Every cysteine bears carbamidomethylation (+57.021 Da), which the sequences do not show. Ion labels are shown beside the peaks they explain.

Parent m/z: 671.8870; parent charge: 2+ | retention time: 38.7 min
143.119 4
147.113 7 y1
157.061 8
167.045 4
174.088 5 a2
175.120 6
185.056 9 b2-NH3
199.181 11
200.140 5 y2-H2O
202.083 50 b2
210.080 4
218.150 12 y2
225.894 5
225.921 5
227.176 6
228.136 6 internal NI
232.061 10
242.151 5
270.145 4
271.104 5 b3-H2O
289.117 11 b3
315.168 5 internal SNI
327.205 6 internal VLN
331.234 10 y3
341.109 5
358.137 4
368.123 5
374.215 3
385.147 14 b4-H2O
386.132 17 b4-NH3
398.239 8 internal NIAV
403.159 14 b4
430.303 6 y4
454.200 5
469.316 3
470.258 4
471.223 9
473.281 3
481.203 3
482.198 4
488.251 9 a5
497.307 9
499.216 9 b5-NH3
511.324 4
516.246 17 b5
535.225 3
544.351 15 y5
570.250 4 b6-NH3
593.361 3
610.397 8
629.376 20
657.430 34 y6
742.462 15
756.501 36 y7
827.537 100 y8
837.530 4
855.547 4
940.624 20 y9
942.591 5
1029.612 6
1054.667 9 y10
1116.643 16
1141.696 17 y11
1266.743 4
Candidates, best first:
1) SNSNIAVLNVLAK (prob. 45%)
2) SNSNLAVLNVLAK (prob. 45%)

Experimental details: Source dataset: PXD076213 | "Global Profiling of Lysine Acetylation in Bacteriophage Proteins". The digest was prepared with trypsin. Spectra from Q Exactive HF, fragmentation method HCD.